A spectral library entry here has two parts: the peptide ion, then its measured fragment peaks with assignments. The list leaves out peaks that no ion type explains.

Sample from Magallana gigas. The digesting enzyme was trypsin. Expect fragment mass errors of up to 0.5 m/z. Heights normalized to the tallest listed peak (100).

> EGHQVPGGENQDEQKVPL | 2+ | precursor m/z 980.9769
434.2 4 b(4)-18
452.3 2 b(4)
523.2 2 a(5)
533.2 10 b(5)-18
551.2 18 b(5)
552.3 3 b(5) iso1
817.6 11 b(15)^2
858.0 61 b(16)-18^2
867.1 100 b(16)^2
887.9 7 y(16)^2
916.5 6 y(17)^2
1182.6 9 y(10)-17
1183.5 5 y(10)-17 iso1
1248.5 3 b(12)
1410.7 20 y(13)
1411.7 12 y(13) iso1
1633.8 1 b(15)
1714.9 2 b(16)-18
1732.8 2 b(16)
Match confidence: strong

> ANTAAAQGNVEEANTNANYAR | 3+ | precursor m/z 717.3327
429.3 14 b(5)
500.3 15 b(6)
523.3 13 y(4)
594.4 11 y(5)
628.3 25 b(7)
708.5 100 y(6)
709.4 40 y(6) iso1
753.1 44 y(14)-18^2
809.5 23 y(7)
852.7 42 y(16)-18^2
888.1 45 y(17)-18^2
898.4 20 b(10)
Match confidence: very strong

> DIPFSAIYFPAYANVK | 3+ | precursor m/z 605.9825
201.1 7 a(2)
229.1 5 b(2)
381.9 26 y(7)^2
455.4 8 y(8)^2
593.6 6 y(10)^2
665.4 4 y(6)
762.5 25 y(7)
763.5 8 y(7) iso1
794.7 100 y(14)^2
826.5 12 b(15)-18^2
907.5 6 b(8)
908.5 3 b(8) iso1
1054.6 4 b(9)
Match confidence: very strong